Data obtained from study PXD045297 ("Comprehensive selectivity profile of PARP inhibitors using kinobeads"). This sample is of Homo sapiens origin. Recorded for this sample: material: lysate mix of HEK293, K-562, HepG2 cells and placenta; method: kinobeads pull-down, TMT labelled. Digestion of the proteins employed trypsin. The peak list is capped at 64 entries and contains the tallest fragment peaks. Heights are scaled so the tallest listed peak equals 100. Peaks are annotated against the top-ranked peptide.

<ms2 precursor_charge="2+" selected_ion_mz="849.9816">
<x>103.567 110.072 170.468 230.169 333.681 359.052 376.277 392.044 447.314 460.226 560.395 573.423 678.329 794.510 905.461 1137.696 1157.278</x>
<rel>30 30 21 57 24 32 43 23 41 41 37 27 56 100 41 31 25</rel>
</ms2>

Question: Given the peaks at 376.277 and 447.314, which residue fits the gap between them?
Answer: That is a gap of 71.037, so it matches alanine (A) (residue mass 71.037).

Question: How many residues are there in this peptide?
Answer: Residues: 11.

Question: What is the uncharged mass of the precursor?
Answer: 1697.949 Da, found by subtracting 1.00728 from the m/z and multiplying the difference by 2.

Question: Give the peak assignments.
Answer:
376.277: y1
447.314: y2
560.395: y3
794.510: y5
460.226: b2
678.329: b4
905.461: b6
110.072: imm. H
230.169: intact tag

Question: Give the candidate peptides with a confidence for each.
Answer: (tmt)-DDAFINPHLAK(tmt), probability 99%

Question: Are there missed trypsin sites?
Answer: Count: 0.